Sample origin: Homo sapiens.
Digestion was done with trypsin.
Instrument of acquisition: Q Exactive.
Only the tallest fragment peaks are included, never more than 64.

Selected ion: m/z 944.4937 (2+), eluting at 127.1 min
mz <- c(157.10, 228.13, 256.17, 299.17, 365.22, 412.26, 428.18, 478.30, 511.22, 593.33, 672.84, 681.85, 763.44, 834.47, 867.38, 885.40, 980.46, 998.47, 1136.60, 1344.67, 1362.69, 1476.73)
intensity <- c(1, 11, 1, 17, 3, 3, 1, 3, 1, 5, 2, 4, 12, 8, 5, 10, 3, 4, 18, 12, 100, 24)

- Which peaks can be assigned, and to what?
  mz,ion
157.10,b1
228.13,b2
256.17,int. AAL
299.17,b3
365.22,y3
412.26,b4
428.18,int. NPES
478.30,y4
593.33,y5
672.84,y13-H2O 2+
681.85,y13 2+
763.44,y7
834.47,y8
1136.60,y11
1344.67,y13-H2O
1362.69,y13
1476.73,y14

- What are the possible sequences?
  (+43.01)-LAALNPESNTAGLDIFAK (prob. 85%); else something else (prob. 15%)

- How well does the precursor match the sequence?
  The deviation from the calculated m/z of 944.4942 is -0.5 ppm.

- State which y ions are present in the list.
  y3, y4, y5, y7, y8, y11, y13 and y14.

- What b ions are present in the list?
  b1, b2, b3 and b4.